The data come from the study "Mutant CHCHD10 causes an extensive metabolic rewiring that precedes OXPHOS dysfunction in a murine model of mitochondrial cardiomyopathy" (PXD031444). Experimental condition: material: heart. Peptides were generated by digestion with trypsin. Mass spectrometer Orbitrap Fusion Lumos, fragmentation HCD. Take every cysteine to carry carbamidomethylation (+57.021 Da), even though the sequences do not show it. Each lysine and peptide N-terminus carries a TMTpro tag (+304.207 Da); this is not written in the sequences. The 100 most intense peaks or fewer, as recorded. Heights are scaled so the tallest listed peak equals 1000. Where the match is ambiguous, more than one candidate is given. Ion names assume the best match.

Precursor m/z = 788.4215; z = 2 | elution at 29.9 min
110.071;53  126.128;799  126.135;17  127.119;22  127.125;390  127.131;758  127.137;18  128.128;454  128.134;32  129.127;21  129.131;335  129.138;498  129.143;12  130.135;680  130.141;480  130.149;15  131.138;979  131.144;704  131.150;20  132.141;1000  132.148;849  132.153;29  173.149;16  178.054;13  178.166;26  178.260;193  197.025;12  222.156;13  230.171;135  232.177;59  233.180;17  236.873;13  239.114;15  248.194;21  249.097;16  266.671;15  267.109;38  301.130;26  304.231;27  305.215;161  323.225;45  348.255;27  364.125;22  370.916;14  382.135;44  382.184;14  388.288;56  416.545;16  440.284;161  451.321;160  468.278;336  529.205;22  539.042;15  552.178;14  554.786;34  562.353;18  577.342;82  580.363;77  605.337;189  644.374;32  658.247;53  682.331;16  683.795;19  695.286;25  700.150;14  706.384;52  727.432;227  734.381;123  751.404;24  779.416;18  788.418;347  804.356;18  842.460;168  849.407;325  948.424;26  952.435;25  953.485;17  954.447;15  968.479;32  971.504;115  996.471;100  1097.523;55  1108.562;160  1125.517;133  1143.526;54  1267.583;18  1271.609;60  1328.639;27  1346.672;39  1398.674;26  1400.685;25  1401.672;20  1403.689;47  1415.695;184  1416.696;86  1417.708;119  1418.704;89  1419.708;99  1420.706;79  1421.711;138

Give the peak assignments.
132.141 (reporter) | 131.138 (reporter) | 132.148 (reporter) | 126.128 (reporter) | 127.131 (reporter) | 131.144 (reporter) | 130.135 (reporter) | 129.138 (reporter) | 130.141 (reporter) | 128.128 (reporter) | 127.125 (reporter) | 788.418 (p^2) | 468.278 (b1) | 129.131 (reporter) | 849.407 (b4) | 727.432 (y3) | 605.337 (b2) | 842.460 (y4) | 305.215 (whole tag) | 440.284 (a1) | 451.321 (y1) | 1108.562 (y6) | 1125.517 (b6) | 734.381 (b3) | 971.504 (y5) | 996.471 (b5) | 577.342 (a2) | 580.363 (y2) | 1097.523 (a6) | 110.071 (imm H) | 706.384 (a3) | 382.135 (internal HED) | 267.109 (internal HE) | 554.786 (y6^2) | 968.479 (a5) | 128.134 (reporter) | 132.153 (reporter) | 364.125 (internal HED-H2O) | 529.205 (internal HEDF) | 127.119 (reporter) | 129.127 (reporter) | 131.150 (reporter) | 562.353 (y2-H2O) | 779.416 (p-H2O^2) | 127.137 (reporter) | 953.485 (y5-H2O) | 126.135 (reporter) | 249.097 (internal HE-H2O) | 239.114 (internal HE-CO) | 129.143 (reporter)

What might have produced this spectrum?
YHEDFEK
Confidence: almost certain
Competing matches: none in contention

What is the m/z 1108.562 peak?
Peak at m/z 1108.562, assigned y6: the last 6 residues (HEDFEK), charge 1+.

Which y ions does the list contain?
y1, y2, y3, y4, y5 and y6.